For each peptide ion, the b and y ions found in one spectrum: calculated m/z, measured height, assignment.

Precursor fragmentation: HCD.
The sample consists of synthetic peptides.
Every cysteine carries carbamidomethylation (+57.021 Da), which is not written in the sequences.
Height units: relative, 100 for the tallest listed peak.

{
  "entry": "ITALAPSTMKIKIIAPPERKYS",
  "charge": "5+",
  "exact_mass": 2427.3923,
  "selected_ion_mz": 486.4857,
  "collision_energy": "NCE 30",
  "x": [106.050,199.108,215.139,269.113,277.158,286.176,390.206,399.260,434.591,438.732,470.297,474.251,514.984,530.793,553.309,558.664,587.335,592.346,621.357,651.382,653.708,654.382,677.387,682.352,707.924,715.082,771.972,779.405,837.492,876.457,888.016,931.532,947.495,980.058,1015.577,1060.579,1173.663,1301.758],
  "I": [4,1,17,3,2,22,5,3,9,100,3,22,2,13,2,4,15,8,15,8,60,41,24,2,3,3,3,28,2,55,3,5,18,5,1,7,2,1],
  "assignment": ["y1","y3^2+","b2","y2","y4^2+","b3","y6^2+","b4","y11^3+","y7^2+","b5","y8^2+","y13^3+","y9^2+","y4","y14^3+","y10^2+","y15^3+","y16^3+","y11^2+","y17^3+","b7","y18^3+","y5","y12^2+","y19^3+","y13^2+","y6","y14^2+","y7","y15^2+","y16^2+","y8","y17^2+","y18^2+","y9","y10","y11"]
}

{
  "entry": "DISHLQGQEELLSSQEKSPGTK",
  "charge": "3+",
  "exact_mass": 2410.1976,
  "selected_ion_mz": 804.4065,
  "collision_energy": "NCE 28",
  "x": [147.113,229.118,248.160,305.182,309.184,316.150,376.190,402.235,437.735,440.220,453.209,481.251,489.267,504.741,524.767,566.293,569.262,581.309,617.362,625.804,637.851,682.346,694.352,702.372,725.862,746.404,751.373,766.894,830.923,859.434,874.463,879.432,897.929,923.463,961.495,980.005,1005.492,1008.474,1048.527,1048.535,1082.529,1092.051,1133.053,1137.517,1161.611,1250.601,1274.695,1363.685],
  "I": [21,15,12,10,2,3,2,93,4,6,47,28,53,31,47,48,73,31,29,30,13,7,52,6,5,35,14,6,3,46,22,29,4,35,47,44,14,23,100,100,4,14,3,60,29,33,6,7],
  "assignment": ["y1","b2","y2","y3","y6^2+","b3","b7^2+","y4","y8^2+","b8^2+","b4","y9^2+","y5","b9^2+","y10^2+","b5","b10^2+","y11^2+","y6","b11^2+","y12^2+","b12^2+","b6","y13^2+","b13^2+","y7","b7","y14^2+","y15^2+","y16^2+","y8","b8","b16^2+","y17^2+","y9","y18^2+","b18^2+","b9","y10","y19^2+","b20^2+","y20^2+","b21^2+","b10","y11","b11","y12","b12"]
}

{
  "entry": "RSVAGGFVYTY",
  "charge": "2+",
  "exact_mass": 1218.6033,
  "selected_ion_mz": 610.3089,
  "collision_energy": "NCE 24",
  "x": [182.081,283.129,338.182,343.209,387.716,414.246,446.192,469.248,471.267,519.772,528.289,545.261,675.357,692.329,774.426,806.372,877.409,937.489,1038.537],
  "I": [28,75,2,2,16,3,21,25,1,53,3,2,23,1,100,1,1,97,28],
  "assignment": ["y1","y2","b7^2+","b3","b8^2+","b4","y3","b9^2+","b5","b10^2+","b6","y4","b7","y5","b8","y7","y8","b9","b10"]
}

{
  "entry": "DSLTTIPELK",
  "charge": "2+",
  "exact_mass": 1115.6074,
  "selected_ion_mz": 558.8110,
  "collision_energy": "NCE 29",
  "x": [147.113,203.066,260.197,316.150,389.239,401.239,417.198,457.781,486.292,518.246,599.376,631.330,700.424,801.472,914.556],
  "I": [9,23,20,12,2,2,17,4,100,2,24,1,62,98,12],
  "assignment": ["y1","b2","y2","b3","y3","y7^2+","b4","y8^2+","y4","b5","y5","b6","y6","y7","y8"]
}

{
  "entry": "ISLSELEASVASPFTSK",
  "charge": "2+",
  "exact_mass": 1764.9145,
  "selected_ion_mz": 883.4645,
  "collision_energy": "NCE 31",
  "x": [147.113,201.123,234.145,335.193,401.239,530.282,579.314,666.346,737.383,836.451,923.483,994.520,1123.563,1236.647,1452.722],
  "I": [22,44,14,23,16,27,100,69,85,45,85,89,81,61,25],
  "assignment": ["y1","b2","y2","y3","b4","b5","y5","y6","y7","y8","y9","y10","y11","y12","y14"]
}

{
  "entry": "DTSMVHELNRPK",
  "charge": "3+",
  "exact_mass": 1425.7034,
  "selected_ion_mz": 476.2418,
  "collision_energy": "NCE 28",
  "x": [147.113,217.082,244.166,400.267,447.251,496.785,514.310,562.306,605.822,627.394,656.346,756.436,893.495],
  "I": [2,10,2,2,23,13,5,19,100,9,6,9,2],
  "assignment": ["y1","b2","y2","y3","y7^2+","y8^2+","y4","y9^2+","y10^2+","y5","y11^2+","y6","y7"]
}

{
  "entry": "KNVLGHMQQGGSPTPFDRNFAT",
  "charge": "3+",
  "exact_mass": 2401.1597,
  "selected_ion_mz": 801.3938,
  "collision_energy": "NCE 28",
  "x": [120.066,325.193,342.214,390.713,484.235,518.771,575.793,583.285,608.315,619.309,649.378,718.359,723.342,780.419,908.477,967.463,974.442,1030.984,1068.511,1137.540,1165.564,1237.611],
  "I": [14,7,9,7,53,28,16,33,13,70,12,39,11,19,11,100,22,12,18,19,53,21],
  "assignment": ["y1","b6^2+","b3","b7^2+","y8^2+","b9^2+","b11^2+","y10^2+","y5","b12^2+","b6","b14^2+","y6","b7","b8","y8","y18^2+","y19^2+","y9","y21^2+","y10","b12"]
}